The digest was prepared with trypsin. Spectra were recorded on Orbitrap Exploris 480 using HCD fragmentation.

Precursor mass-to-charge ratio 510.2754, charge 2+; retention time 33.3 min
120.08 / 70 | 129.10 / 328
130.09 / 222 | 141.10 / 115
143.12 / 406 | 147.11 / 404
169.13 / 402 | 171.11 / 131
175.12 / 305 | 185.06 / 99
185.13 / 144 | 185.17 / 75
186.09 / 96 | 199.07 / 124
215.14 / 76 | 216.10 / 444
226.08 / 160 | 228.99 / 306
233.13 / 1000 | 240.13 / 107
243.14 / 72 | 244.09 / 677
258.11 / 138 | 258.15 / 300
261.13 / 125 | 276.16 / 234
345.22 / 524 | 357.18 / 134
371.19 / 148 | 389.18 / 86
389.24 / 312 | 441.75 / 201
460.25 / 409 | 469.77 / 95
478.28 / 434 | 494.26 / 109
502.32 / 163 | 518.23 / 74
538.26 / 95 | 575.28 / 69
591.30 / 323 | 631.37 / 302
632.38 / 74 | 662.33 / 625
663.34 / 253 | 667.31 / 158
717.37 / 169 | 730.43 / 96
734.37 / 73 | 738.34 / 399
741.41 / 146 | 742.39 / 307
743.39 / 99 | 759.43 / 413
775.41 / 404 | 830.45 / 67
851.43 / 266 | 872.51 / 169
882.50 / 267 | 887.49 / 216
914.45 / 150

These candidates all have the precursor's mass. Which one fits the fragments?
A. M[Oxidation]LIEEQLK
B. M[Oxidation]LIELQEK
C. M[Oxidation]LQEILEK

C - M[Oxidation]LQEILEK. In terms of matched b and y ions, the counts are 4 for A, 5 for B and 10 for C.

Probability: 0.99
Annotated peaks:
- 129.10: y(1)-H2O
- 130.09: y(1)-NH3
- 147.11: y(1)
- 233.13: a(2)
- 258.15: y(2)-H2O
- 261.13: b(2)
- 276.16: y(2)
- 371.19: int(LQE)
- 389.18: b(3)
- 389.24: y(3)
- 502.32: y(4)
- 518.23: b(4)
- 631.37: y(5)
- 741.41: y(6)-H2O
- 742.39: y(6)-NH3
- 759.43: y(6)
- 872.51: y(7)